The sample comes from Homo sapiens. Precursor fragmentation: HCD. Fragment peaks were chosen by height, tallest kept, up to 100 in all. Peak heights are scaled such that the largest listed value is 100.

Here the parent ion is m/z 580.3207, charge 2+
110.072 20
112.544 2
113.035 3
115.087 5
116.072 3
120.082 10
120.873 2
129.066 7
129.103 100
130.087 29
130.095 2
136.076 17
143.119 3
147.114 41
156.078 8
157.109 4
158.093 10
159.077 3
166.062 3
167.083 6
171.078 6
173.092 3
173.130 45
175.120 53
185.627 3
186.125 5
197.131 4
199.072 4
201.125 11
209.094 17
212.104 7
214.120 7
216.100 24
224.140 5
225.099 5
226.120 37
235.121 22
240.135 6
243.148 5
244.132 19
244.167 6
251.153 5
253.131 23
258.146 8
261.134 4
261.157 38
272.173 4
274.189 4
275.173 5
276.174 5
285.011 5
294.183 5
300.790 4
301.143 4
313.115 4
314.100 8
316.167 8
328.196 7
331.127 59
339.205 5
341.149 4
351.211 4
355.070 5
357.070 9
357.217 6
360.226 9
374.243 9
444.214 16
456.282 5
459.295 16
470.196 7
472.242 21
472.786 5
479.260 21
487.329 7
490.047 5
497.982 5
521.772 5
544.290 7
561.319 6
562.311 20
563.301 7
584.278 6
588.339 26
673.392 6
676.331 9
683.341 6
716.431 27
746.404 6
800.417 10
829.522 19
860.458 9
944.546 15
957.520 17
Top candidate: TNDLKEVVNK
Estimated confidence: 99%
Lower-ranked matches: nothing close
Molecular formula: C49H86N14O18
Matched intensity: 43%
Protein: Small ribosomal subunit protein eS1 (RPS3A, P61247)
Location: 178-187
Taxon: Homo sapiens
Measured neutral mass: 1158.627 Da
Ions assigned:
* 129.103 = y1-H2O
* 130.087 = y1-NH3
* 147.114 = y1
* 199.072 = b2-NH3
* 216.100 = b2
* 243.148 = y2-H2O
* 244.132 = y2-NH3
* 261.157 = y2
* 313.115 = b3-H2O
* 314.100 = b3-NH3
* 331.127 = b3
* 357.217 = DLK internal
* 360.226 = y3
* 444.214 = b4
* 456.282 = KEVV internal
* 459.295 = y4
* 588.339 = y5
* 683.341 = b6-H2O
* 716.431 = y6
* 800.417 = b7
* 829.522 = y7
* 944.546 = y8